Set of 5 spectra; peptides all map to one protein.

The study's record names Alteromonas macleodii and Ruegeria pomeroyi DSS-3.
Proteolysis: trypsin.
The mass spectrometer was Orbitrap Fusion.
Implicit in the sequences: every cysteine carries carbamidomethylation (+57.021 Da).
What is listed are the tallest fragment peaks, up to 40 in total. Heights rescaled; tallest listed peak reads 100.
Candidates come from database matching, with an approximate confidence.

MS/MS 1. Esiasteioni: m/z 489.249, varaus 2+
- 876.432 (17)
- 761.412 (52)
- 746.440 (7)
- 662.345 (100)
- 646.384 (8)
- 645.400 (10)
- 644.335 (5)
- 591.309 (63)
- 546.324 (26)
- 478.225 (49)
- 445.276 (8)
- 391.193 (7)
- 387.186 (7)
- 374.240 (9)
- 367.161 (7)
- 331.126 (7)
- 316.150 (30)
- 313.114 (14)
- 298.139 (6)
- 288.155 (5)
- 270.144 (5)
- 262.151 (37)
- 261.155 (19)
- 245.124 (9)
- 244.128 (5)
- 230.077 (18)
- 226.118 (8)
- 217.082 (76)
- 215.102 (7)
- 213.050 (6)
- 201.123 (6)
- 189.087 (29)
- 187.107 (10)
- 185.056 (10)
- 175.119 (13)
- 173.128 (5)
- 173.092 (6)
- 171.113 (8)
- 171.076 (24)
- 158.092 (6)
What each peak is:
m/z 158.09: y1-NH3
m/z 171.11: VA internal
m/z 173.13: LS-CO internal
m/z 175.12: y1
m/z 187.11: DV-CO internal
m/z 189.09: a2
m/z 201.12: LS internal
m/z 215.10: DV internal
m/z 217.08: b2
m/z 245.12: y2-NH3
m/z 262.15: y2
m/z 288.16: a3
m/z 298.14: b3-H2O
m/z 316.15: b3
m/z 387.19: b4
m/z 391.19: y3
m/z 478.23: y4
m/z 591.31: y5
m/z 644.34: y6-H2O
m/z 662.35: y6
m/z 761.41: y7
Hits:
  TDVALSESR (confidence 99%)
Probably co-isolated: DNTVTALNK, 2+, precursor 488.26. Ions: b2 230.08, y2 261.16, b3 331.13, y3 374.24, y4 445.28, y5 546.32, y7 746.44

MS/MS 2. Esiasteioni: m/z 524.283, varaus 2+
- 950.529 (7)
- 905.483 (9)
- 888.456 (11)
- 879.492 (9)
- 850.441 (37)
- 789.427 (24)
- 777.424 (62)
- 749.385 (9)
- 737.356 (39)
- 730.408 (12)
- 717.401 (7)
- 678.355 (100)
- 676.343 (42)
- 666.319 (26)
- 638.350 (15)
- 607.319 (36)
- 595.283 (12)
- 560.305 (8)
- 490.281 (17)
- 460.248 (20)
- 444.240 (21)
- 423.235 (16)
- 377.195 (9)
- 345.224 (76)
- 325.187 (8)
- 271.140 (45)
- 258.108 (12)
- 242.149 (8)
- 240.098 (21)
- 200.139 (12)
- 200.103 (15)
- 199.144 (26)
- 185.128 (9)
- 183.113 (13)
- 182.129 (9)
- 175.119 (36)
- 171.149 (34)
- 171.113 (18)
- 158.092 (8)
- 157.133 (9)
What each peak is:
m/z 158.09: y1-NH3
m/z 171.11: VA internal
m/z 175.12: y1
m/z 200.10: AQ internal
m/z 271.14: b3
m/z 345.22: y3
m/z 423.24: b5-H2O
m/z 444.24: y8-H2O²⁺
m/z 460.25: y4
m/z 607.32: y5
m/z 678.36: y6
m/z 777.42: y7
m/z 888.46: y8-NH3
m/z 905.48: y8
Hits:
  AAQVAFDGIR (confidence 99%)

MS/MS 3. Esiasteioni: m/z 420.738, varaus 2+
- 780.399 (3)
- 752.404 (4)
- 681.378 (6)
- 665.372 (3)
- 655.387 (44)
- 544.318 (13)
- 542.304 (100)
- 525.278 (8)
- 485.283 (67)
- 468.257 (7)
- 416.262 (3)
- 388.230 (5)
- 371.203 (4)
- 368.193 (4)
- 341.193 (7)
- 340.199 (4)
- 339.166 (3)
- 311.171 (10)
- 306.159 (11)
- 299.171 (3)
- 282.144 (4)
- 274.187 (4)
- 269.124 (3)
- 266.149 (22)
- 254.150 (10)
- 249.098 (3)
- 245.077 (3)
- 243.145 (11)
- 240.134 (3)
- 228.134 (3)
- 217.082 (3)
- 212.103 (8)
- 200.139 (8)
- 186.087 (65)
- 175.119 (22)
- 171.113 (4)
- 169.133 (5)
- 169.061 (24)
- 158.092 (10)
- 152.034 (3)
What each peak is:
m/z 158.09: a2
m/z 169.06: b2-NH3
m/z 171.11: LG internal
m/z 175.12: y1
m/z 186.09: b2
m/z 200.14: NL-CO internal
m/z 212.10: PN internal
m/z 228.13: NL internal
m/z 243.15: y4²⁺
m/z 269.12: GPN internal
m/z 274.19: y2
m/z 282.14: b3-NH3
m/z 299.17: b3
m/z 311.17: PNV internal
m/z 339.17: b4-NH3
m/z 368.19: GPNV internal
m/z 371.20: y3-NH3
m/z 388.23: y3
m/z 468.26: y4-NH3
m/z 485.28: y4
m/z 525.28: y5-NH3
m/z 542.30: y5
m/z 655.39: y6
m/z 752.40: y7-NH3
Hits:
  ANLGPNVR (confidence 99%)

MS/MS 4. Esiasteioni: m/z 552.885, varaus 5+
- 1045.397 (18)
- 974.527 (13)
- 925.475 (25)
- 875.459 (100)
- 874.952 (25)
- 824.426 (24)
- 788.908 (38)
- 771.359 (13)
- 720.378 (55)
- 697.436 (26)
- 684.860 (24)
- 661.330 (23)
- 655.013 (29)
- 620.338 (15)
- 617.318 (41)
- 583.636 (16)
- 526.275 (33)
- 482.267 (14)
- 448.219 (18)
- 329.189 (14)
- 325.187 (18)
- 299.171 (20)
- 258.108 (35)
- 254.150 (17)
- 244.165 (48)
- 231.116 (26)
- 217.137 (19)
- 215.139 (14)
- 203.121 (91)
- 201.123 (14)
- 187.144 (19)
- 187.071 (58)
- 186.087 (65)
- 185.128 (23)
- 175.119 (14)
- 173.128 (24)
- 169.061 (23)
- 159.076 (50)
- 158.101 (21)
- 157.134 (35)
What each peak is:
m/z 157.13: LA-CO internal
m/z 159.08: AD-CO internal
m/z 169.06: b2-NH3
m/z 175.12: y1
m/z 185.13: LA internal
m/z 186.09: b2
m/z 187.07: AD internal
m/z 187.14: LT-CO internal
m/z 215.14: LT internal
m/z 258.11: ADA internal
m/z 299.17: b3
m/z 329.19: y3
m/z 482.27: y9²⁺
m/z 526.28: y14³⁺
m/z 583.64: y16³⁺
m/z 617.32: y17³⁺
m/z 620.34: y11²⁺
m/z 655.01: y18³⁺
m/z 661.33: b14²⁺
m/z 684.86: y12²⁺
m/z 720.38: y13²⁺
m/z 788.91: y14²⁺
m/z 824.43: y15²⁺
m/z 874.95: y16²⁺
m/z 925.48: y17²⁺
Hits:
  ANLADANGALTTAHAEYINAVGRHPGR (confidence 99%)

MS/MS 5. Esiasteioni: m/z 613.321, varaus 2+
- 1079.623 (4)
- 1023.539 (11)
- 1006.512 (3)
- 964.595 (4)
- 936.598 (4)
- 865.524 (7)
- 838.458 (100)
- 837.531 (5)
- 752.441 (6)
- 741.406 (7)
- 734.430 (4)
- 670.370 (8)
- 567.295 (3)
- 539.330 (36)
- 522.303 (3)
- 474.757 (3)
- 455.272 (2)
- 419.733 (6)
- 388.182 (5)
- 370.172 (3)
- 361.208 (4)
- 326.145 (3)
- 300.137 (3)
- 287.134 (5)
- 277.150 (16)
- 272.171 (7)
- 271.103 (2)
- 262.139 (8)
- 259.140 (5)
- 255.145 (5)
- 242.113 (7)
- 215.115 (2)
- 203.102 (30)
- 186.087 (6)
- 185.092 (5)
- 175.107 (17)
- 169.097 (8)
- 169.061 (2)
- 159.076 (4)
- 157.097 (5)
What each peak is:
m/z 159.08: TG internal
m/z 169.10: PA internal
m/z 175.11: a2
m/z 185.09: b2-H2O
m/z 186.09: GQ internal
m/z 203.10: b2
m/z 242.11: b3-H2O
m/z 255.15: y2-NH3
m/z 272.17: y2
m/z 287.13: TGQ internal
m/z 300.14: PAM internal
m/z 370.17: b4-H2O
m/z 388.18: b4
m/z 419.73: y8²⁺
m/z 522.30: y5-NH3
m/z 539.33: y5
m/z 567.30: PAMPGL internal
m/z 670.37: y6
m/z 741.41: y7
m/z 838.46: y8
m/z 1006.51: y10-NH3
m/z 1023.54: y10
Hits:
  TTGQPAMPGLPR (confidence 99%)

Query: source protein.
Type I secretion outer membrane protein, TolC family (SPO1240, Q5LU19, Ruegeria pomeroyi).

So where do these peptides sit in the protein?
TDVALSESR (188-196), ANLADANGALTTAHAEYINAVGRHPGR (202-228), TTGQPAMPGLPR (229-240), ANLGPNVR (275-282), AAQVAFDGIR (370-379).

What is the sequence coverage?
Together they cover 66 out of 472 residues (14%).